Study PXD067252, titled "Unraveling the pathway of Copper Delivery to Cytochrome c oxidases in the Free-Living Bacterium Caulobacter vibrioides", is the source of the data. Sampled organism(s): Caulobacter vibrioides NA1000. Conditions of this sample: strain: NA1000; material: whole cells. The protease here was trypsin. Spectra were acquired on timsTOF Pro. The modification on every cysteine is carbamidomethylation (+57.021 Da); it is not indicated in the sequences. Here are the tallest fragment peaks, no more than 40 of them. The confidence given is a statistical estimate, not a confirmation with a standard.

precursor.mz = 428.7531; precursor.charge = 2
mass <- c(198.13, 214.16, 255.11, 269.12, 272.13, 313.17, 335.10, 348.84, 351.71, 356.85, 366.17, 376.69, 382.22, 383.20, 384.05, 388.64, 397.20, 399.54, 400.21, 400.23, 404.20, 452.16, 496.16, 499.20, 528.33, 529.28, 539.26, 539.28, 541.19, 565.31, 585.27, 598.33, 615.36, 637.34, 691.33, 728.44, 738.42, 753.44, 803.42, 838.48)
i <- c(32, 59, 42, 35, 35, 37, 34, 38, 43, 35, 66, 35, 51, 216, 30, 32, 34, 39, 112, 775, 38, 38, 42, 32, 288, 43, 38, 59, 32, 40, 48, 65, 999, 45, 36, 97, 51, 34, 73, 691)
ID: QLSKPQR (confidence 99%)
Modified residues: none
Precursor error: -1.2 ppm
Share of listed intensity explained: 56%
Cleavages seen: 4 of 6
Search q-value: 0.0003
Protein's organism: Caulobacter vibrioides
Marked peaks:
214.16,a2
382.22,y3-H2O
383.20,y3-NH3
400.23,y3
528.33,y4
598.33,y5-NH3
615.36,y5
728.44,y6